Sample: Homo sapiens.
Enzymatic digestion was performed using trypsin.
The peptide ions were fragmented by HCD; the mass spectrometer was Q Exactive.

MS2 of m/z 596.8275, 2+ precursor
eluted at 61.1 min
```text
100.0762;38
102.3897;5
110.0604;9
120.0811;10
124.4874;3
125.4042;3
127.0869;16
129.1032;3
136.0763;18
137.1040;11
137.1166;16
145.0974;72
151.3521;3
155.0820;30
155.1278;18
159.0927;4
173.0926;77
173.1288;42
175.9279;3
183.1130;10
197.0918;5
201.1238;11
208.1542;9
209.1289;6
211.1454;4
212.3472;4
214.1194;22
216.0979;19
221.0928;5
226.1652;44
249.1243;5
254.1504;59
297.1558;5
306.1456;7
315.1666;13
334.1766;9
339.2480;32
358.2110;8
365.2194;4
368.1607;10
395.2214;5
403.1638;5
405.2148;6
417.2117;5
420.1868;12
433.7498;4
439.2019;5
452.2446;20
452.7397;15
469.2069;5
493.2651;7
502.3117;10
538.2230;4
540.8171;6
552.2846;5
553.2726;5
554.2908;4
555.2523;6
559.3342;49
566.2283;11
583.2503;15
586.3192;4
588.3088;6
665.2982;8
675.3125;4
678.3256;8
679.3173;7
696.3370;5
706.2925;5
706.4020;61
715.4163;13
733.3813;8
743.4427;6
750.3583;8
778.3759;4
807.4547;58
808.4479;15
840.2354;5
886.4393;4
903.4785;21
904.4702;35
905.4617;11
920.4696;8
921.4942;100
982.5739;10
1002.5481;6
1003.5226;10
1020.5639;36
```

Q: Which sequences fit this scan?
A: ATVNTFGYIAK[Label:13C(6)15N(2)] [99%]

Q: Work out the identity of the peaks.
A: 120.08: Imm-F; 136.08: Imm-Y; 137.12: y1-H2O; 145.10: a2; 155.08: b2-H2O; 155.13: y1; 173.09: b2; 173.13: internal-TV-CO; 183.11: internal-TV-H2O; 201.12: internal-TV; 208.15: y2-H2O; 214.12: internal-VN; 216.10: internal-NT; 221.09: internal-GY; 226.17: y2; 249.12: internal-TF; 254.15: b3-H2O; 297.16: internal-TVN-H2O; 306.15: internal-TFG; 315.17: internal-TVN; 334.18: internal-GYI; 339.25: y3; 368.16: internal-FGY; 395.22: y7-H2O(2+); 405.21: internal-GYIA; 420.19: internal-NTFG; 452.24: y8-H2O(2+); 452.74: y8-NH3(2+); 469.21: internal-TFGY; 502.31: y4; 559.33: y5; 588.31: precursor-NH3(2+); 706.40: y6; 807.45: y7; 903.48: y8-H2O; 904.47: y8-NH3; 921.49: y8; 1002.55: y9-H2O; 1020.56: y9

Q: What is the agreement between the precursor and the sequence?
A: The calculated m/z is 596.8262, so the error is +2.1 ppm.

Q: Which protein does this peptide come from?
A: Splicing factor 3B subunit 1 (SF3B1, O75533), residues 1076 to 1086.